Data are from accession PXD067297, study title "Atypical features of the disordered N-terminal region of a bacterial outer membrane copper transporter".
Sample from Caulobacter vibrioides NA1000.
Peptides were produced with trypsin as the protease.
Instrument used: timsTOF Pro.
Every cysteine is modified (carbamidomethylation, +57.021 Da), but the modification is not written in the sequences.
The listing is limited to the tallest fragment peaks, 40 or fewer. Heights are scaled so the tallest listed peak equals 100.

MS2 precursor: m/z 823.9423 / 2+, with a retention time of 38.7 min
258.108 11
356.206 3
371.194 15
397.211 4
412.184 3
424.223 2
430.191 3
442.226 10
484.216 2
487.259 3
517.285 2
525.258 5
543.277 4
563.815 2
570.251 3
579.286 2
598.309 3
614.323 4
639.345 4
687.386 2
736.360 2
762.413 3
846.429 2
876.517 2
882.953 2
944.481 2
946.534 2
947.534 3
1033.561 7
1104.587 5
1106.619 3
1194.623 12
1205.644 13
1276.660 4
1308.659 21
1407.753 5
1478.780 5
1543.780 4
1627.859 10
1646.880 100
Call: DAALATASALFKDQPK
Estimated confidence: 0.99
Molecular formula: C73H119N19O24
Calculated mass: 1645.8675 Da
Error: +1.5 ppm
Intensity explained: 65%
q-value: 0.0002
Protein match: Cytochrome c-type biogenesis protein ccmI (CCNA_02850, A0A0H3CBP2)
Protein positions: 335-350
Residues whose order the peaks leave open: D1-A3, A9-L10, F11-K12, D13-K16
Explained peaks: 258.108 b3 | 371.194 b4 | 424.223 b5-H2O | 442.226 b5 | 487.259 y4 | 517.285 y9++ | 525.258 b6-H2O | 543.277 b6 | 598.309 y5-NH3 | 614.323 b7 | 762.413 y6 | 946.534 y8 | 947.534 y8 isotope | 1033.561 y9 | 1104.587 y10 | 1205.644 y11 | 1646.880 precursor